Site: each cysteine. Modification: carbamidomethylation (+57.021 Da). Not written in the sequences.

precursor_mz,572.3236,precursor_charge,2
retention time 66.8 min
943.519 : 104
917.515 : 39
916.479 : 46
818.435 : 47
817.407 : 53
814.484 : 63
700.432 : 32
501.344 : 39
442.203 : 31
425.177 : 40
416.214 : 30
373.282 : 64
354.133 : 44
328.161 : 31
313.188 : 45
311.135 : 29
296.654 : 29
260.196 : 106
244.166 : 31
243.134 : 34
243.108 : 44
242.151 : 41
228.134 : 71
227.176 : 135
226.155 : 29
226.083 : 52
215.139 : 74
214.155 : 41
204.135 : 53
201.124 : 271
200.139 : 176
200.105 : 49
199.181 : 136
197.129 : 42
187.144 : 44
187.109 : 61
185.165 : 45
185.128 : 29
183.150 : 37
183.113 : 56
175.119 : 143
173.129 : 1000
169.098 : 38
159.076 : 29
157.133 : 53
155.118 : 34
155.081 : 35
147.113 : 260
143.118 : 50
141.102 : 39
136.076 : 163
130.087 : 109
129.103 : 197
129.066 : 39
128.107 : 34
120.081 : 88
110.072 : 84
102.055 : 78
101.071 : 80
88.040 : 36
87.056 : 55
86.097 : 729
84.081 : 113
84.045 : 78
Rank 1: SIENQAQILK
Posterior probability: 0.99
PTMs: none
Elemental formula: C49H86N14O17
Theoretical neutral mass: 1142.6295 Da
Mass error: +2.7 ppm
Share of listed intensity explained: 68%
Bonds covered: 7 of 9
Organism: Caenorhabditis elegans
Precursor neutral mass: 1142.633 Da
Order not fixed by the main ion series: S1-I2, Q5-A6
What each peak is:
| m/z | ion |
|---|---|
| 84.045 | imm(E-H2O) |
| 84.081 | imm(K-NH3) |
| 86.097 | imm(L/I) |
| 87.056 | imm(N) |
| 101.071 | imm(Q) |
| 102.055 | imm(E) |
| 129.103 | y(1)-H2O |
| 130.087 | y(1)-NH3 |
| 147.113 | y(1) |
| 173.129 | a(2) |
| 183.113 | b(2)-H2O |
| 199.181 | int. IL-CO |
| 200.105 | int. QA |
| 201.124 | b(2) |
| 214.155 | int. QI-CO |
| 215.139 | int. IE-CO |
| 227.176 | int. IL |
| 242.151 | int. QI |
| 243.108 | int. NQ |
| 243.134 | int. IE |
| 260.196 | y(2) |
| 313.188 | int. AQI |
| 328.161 | int. QAQ |
| 373.282 | y(3) |
| 442.203 | int. NQAQ |
| 501.344 | y(4) |
| 700.432 | y(6) |
| 814.484 | y(7) |
| 943.519 | y(8) |

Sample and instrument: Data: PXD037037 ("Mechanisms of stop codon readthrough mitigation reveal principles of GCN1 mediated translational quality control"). The study covers Caenorhabditis elegans and Homo sapiens. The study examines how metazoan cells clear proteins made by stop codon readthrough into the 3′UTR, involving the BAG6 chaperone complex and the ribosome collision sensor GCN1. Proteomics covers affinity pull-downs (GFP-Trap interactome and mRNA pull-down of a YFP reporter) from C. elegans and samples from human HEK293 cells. The peptides result from digestion with trypsin. Mass spectrometer: Q Exactive HF. Fragmentation method: HCD.